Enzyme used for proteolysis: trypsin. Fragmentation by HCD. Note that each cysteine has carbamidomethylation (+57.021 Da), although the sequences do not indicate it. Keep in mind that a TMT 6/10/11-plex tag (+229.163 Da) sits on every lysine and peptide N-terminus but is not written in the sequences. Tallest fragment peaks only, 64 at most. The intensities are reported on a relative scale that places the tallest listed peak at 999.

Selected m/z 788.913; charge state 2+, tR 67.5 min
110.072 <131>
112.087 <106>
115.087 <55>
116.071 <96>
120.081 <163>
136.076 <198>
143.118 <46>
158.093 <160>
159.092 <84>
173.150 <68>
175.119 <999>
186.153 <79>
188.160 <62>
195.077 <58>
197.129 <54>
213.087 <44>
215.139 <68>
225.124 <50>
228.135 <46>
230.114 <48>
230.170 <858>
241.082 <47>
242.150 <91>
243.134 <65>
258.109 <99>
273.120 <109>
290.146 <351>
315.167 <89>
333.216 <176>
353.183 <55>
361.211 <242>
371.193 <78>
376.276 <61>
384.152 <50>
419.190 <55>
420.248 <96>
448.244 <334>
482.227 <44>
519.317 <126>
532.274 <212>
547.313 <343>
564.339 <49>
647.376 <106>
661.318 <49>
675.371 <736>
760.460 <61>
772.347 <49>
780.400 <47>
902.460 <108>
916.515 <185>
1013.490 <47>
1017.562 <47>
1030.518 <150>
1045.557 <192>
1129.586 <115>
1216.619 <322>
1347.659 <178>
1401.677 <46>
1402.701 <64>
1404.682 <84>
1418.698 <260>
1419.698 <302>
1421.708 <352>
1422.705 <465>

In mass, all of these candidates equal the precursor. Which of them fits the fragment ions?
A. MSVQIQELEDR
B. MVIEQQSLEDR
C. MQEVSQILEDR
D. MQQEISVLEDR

MSVQIQELEDR, candidate A. Per candidate, the matched b and y ions number 16 for A, 8 for B, 8 for C and 8 for D.

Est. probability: 0.99
Fragment matches: {"175.119": "y(1)", "290.146": "y(2)", "419.190": "y(3)", "532.274": "y(4)", "661.318": "y(5)", "902.460": "y(7)", "1030.518": "y(8)", "1129.586": "y(9)", "1216.619": "y(10)", "361.211": "b(1)", "448.244": "b(2)", "547.313": "b(3)", "675.371": "b(4)", "916.515": "b(6)", "1045.557": "b(7)", "1402.701": "b(10)", "158.093": "y(1)-NH3", "273.120": "y(2)-NH3", "772.347": "y(6)-NH3", "1013.490": "y(8)-NH3", "333.216": "a(1)", "420.248": "a(2)", "519.317": "a(3)", "647.376": "a(4)", "1017.562": "a(7)", "780.400": "p-NH3 2+", "215.139": "internal EL-CO", "225.124": "internal EL-H2O", "228.135": "internal VQ", "230.114": "internal QE-CO", "242.150": "internal QI", "243.134": "internal EL", "258.109": "internal QE", "315.167": "internal SVQ", "353.183": "internal IQE-H2O", "371.193": "internal IQE", "112.087": "R-NH3 immonium", "230.170": "tag ion"}